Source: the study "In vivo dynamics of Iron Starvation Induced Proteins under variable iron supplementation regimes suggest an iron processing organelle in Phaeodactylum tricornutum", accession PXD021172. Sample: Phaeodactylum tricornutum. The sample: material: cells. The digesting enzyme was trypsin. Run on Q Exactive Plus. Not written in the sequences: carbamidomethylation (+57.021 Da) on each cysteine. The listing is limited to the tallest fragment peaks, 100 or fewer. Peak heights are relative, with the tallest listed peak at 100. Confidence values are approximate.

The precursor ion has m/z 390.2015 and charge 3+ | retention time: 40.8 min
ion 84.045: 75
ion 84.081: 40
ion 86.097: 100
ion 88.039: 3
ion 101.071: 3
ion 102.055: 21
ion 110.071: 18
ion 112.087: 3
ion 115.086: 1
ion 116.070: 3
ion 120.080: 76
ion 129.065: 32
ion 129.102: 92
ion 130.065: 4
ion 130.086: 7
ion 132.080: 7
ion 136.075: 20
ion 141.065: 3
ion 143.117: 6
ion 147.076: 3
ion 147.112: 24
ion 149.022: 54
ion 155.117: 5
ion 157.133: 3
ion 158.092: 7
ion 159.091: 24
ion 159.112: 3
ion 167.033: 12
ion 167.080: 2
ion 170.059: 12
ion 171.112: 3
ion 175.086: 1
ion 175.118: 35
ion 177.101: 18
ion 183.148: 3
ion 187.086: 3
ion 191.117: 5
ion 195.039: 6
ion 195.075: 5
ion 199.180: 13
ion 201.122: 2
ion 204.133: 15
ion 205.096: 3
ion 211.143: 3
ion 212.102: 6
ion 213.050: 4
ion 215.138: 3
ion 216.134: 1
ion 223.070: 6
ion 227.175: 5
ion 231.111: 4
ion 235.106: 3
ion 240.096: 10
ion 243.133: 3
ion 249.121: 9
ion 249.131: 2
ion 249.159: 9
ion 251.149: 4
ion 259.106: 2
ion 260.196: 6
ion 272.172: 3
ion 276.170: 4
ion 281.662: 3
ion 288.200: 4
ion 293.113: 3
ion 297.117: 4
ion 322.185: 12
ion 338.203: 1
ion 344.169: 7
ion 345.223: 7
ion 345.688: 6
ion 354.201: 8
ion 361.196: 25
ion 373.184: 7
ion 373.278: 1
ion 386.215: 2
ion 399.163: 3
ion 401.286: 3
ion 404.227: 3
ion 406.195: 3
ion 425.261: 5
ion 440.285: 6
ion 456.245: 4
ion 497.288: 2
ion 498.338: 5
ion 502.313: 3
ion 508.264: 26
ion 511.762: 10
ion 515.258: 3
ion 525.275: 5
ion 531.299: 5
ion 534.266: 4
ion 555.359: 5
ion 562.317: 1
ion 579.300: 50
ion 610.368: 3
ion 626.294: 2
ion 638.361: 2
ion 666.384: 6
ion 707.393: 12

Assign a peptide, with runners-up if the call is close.
EQGFKAFWR, very high

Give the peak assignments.
175.118 = y1, 361.196 = y2, 508.264 = y3, 579.300 = y4, 707.393 = y5, 354.201 = y5++, 456.245 = y7++, 158.092 = y1-NH3, 344.169 = y2-NH3, 345.688 = y5-NH3++, 511.762 = y8-NH3++, 240.096 = b2-H2O, 297.117 = b3-H2O, 102.055 = a1, 404.227 = int. GFKA, 84.045 = immonium E-H2O, 84.081 = immonium K-NH3, 101.071 = immonium Q, 112.087 = immonium R-NH3, 120.080 = immonium F, 159.091 = immonium W

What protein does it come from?
ADP/ATP translocase (PTTT1_LOCUS19544, A0A8J9X2W8), residues 65 to 73.

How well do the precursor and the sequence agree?
The calculated m/z comes out at 390.2015, for an error of +0.1 ppm.

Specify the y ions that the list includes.
y1, y2, y3, y4, y5 and y7.